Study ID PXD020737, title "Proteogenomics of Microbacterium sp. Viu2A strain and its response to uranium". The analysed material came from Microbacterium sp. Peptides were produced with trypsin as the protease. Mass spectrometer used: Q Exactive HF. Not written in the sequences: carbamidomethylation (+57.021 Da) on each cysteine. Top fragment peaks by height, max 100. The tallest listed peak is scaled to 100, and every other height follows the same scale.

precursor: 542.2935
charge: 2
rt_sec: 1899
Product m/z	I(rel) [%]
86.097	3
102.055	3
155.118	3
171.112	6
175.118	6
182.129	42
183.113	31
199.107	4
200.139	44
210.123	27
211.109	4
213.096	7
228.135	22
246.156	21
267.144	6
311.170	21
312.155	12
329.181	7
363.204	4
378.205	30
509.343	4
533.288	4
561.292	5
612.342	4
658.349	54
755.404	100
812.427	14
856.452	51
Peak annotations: 175.118 [y1] | 246.156 [y2] | 658.349 [y6] | 755.404 [y7] | 378.205 [y7^2] | 856.452 [y8] | 228.135 [b2] | 329.181 [b3] | 210.123 [b2-H2O] | 211.109 [b2-NH3] | 311.170 [b3-H2O] | 312.155 [b3-NH3] | 200.139 [a2] | 533.288 [prec-H2O^2] | 171.112 [int TP-CO] | 199.107 [int TP] | 102.055 [E immonium]
Putative peptide: QVTPPSVEAR (very high, 99%)
Formula: C46H78N14O16; Theoretical neutral mass: 1082.5720 Da; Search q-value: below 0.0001; Measured neutral mass: 1082.572 Da